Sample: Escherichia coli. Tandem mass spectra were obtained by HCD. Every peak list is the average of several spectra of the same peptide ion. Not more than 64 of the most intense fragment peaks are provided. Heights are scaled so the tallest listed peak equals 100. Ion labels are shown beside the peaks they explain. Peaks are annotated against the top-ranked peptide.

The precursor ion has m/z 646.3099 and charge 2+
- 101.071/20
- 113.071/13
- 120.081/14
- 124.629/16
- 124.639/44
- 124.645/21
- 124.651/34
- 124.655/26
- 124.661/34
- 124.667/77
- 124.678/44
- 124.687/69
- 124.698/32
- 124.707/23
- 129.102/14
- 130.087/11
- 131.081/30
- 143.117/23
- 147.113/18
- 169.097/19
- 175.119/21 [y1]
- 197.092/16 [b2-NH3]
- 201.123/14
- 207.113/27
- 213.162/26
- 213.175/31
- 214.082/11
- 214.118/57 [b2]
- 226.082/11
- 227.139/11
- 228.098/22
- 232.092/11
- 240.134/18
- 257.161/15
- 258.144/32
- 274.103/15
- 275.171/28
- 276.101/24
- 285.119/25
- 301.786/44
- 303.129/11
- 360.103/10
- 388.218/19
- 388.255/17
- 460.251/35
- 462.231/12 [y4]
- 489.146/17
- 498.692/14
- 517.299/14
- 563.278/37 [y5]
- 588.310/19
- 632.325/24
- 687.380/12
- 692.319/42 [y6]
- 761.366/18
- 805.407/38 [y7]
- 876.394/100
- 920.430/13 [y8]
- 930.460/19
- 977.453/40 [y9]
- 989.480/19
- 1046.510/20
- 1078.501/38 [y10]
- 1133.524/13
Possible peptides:
* VNTGDLETSAER: 0.99
PTMs: none; Chemical formula: C51H86N16O23; Calculated monoisotopic mass: 1290.6052 Da; Share of listed intensity explained: 19%; Cleavages seen: 8 of 11; Source protein: Transcription-repair-coupling factor (mfd, P30958); Taxon: Escherichia coli